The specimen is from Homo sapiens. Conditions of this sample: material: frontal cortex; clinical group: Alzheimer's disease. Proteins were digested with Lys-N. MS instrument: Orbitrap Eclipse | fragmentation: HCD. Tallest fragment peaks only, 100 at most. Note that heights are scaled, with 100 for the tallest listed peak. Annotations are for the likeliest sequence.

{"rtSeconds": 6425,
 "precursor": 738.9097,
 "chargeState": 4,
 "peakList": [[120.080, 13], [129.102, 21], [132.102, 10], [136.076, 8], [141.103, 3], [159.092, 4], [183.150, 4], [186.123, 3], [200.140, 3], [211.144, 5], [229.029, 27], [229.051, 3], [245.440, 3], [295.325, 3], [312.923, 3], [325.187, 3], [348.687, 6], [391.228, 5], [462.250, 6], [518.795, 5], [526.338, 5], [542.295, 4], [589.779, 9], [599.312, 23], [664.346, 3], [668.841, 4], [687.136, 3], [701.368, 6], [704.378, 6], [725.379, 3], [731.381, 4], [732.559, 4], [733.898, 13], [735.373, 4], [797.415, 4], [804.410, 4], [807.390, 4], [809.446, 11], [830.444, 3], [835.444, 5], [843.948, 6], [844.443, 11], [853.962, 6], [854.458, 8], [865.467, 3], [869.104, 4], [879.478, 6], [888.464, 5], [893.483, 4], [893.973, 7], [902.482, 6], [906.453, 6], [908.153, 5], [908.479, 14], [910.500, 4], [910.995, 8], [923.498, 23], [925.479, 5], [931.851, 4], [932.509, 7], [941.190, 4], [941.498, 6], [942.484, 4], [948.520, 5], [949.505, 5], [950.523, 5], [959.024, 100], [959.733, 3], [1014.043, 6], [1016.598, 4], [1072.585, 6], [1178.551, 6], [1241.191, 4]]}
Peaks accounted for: y1 +L = 132.102 | y12++ = 704.378 | y14++ +AD = 797.415 | y15++ +L = 853.962 | y16++ +L = 910.500 | y17++ +P = 959.024 | y19++ +NI = 1072.585 | b5 = 542.295 | b6 +G = 599.312 | b7++ +P = 348.687 | b8 +L = 809.446 | b9 +N = 923.498 | b9++ = 462.250 | b10++ +I = 518.795 | b25+++ = 908.153 | b26+++ +V = 941.190 | y17-NH3++ = 950.523 | b9-NH3 = 906.453 | int(PL-CO) = 183.150 | int(PL) = 211.144 | int(PLN) = 325.187 | Imm-Y = 136.076 | y15++ iso1 = 854.458 | b25+++ iso1 = 908.479 | y16++ iso1 = 910.995
Hits:
1) KE(+57.02)GGLGPLNIPLLADVTRRLSEDYGVL (prob. 35%)
2) (+57.02)-KEGGLGPLNIPLLADVTRRLSEDYGVL (prob. 30%)
3) K(+57.02)EGGLGPLNIPLLADVTRRLSEDYGVL (prob. 10%)
Observed mass: 2951.610 Da